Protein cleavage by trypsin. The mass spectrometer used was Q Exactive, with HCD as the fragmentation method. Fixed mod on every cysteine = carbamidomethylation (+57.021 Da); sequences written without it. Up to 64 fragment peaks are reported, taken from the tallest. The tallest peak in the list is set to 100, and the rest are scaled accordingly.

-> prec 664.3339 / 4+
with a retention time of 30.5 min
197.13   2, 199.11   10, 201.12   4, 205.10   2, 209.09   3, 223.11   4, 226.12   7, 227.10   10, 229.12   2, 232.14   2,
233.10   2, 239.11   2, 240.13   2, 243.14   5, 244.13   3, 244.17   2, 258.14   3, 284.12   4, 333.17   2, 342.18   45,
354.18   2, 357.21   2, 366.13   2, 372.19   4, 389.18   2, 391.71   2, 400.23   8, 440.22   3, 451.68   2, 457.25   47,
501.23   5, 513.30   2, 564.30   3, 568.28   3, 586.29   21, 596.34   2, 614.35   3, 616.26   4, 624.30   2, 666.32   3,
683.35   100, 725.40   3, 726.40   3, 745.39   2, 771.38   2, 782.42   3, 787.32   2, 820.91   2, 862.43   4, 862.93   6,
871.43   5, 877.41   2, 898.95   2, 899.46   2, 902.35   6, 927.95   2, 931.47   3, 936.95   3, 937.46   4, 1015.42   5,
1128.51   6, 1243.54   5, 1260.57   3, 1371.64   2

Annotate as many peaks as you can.
internal VP 197.13
internal PE-28 199.11
internal VT 201.12
internal TM-28 205.10
internal PE-18 209.09
b2-17 226.12
internal PE 227.10
internal DL 229.12
y2 232.14
internal TM 233.10
internal KE-18 240.13
b2 243.14
internal DK 244.13
internal KE 258.14
internal PEG 284.12
y7-18^2 333.17
y7^2 342.18
b3-18 354.18
internal IDK 357.21
b3 372.19
internal GVTM 389.18
y8^2 391.71
y4 400.23
y5-17 440.22
b8^2 451.68
y5 457.25
b4 501.23
y6-18 568.28
y6 586.29
b5 616.26
y7-17 666.32
y7 683.35
b14^2 771.38
y8 782.42
b7 787.32
b15^2 820.91
b16-18^2 862.43
b16-18^2 iso1 862.93
b16^2 871.43
b8 902.35
b17-18^2 927.95
b17^2 936.95
b17^2 iso1 937.46
b9 1015.42
b10 1128.51
b11 1243.54
b12 1371.64

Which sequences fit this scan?
1) NKEEN(deam)GNDLIDKIGVTMVPEGPAGR (confidence 98%)